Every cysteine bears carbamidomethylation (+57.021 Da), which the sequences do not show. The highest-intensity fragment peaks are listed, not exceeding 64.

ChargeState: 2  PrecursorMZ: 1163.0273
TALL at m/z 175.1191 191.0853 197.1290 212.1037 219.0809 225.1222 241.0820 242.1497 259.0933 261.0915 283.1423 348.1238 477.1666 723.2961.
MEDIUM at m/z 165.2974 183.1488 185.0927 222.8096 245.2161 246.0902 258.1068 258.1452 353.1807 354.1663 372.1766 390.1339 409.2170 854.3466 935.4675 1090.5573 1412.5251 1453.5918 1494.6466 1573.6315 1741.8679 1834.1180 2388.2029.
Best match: SMEELQLGLDGALNMSDNMEK
Match probability: 0.90
Modified residues: none | Calculated mass: 2324.0334 Da | Precursor neutral mass: 2324.040 Da | Order taken from the database: S1-M2, L5-L7, G8-N14, S16-K21
Fragment ions: 723.2961 is y6; 854.3466 is y7; 1494.6466 is y14; 219.0809 is b2; 348.1238 is b3; 477.1666 is b4; 258.1452 is y2-H2O; 191.0853 is a2; 242.1497 is GAL internal; 354.1663 is EEL-H2O internal; 372.1766 is EEL internal; 390.1339 is MEE internal

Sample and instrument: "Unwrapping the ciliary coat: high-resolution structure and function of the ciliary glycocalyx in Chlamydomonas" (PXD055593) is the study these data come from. Origin (species): Chlamydomonas reinhardtii. enzyme=trypsin. Instrument: Q Exactive HF; fragmentation: HCD.